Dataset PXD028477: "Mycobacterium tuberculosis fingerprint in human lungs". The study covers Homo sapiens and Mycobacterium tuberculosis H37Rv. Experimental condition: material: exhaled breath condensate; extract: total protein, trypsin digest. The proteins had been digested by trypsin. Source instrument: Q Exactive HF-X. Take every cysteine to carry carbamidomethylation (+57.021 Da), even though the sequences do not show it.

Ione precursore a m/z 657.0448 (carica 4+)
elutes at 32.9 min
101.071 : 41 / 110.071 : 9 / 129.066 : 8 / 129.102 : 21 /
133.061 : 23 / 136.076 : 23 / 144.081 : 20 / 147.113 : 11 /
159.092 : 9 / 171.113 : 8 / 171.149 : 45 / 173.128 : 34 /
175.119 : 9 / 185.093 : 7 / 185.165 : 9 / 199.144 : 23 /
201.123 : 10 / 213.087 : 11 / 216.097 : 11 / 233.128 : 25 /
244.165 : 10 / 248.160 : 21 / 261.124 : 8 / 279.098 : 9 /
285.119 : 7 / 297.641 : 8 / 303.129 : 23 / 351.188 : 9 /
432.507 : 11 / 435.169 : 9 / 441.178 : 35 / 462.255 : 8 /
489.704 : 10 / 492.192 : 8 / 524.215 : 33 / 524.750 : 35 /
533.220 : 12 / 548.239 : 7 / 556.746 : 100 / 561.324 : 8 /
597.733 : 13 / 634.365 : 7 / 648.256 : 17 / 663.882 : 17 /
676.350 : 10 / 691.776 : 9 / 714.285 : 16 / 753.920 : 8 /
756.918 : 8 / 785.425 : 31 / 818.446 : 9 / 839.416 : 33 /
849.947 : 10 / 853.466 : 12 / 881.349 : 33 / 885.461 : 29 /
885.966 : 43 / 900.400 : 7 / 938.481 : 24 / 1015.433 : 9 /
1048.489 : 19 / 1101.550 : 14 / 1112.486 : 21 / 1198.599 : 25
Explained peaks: {"110.071": "imm. H", "129.102": "y1-H2O", "136.076": "imm. Y", "147.113": "y1", "248.160": "y2", "297.641": "b5(2+)", "351.188": "b3", "441.178": "b8(2+)", "462.255": "y4", "489.704": "b9(2+)", "524.215": "b10-H2O(2+)", "533.220": "b10(2+)", "561.324": "y5", "597.733": "b11-H2O(2+)", "648.256": "b12-H2O(2+)", "676.350": "y6", "714.285": "b13(2+)", "839.416": "y7", "881.349": "b8", "938.481": "y8", "1101.550": "y9", "1198.599": "y10"}
Matches: {"RGHNEGDDPSM[Oxidation]TNPYVYDVVDTK": "high, 99%"}
Formula: C110H165N31O42S
Intensity explained: 34%
From protein: Multifunctional 2-oxoglutarate metabolism enzyme (kgd, P9WIS5)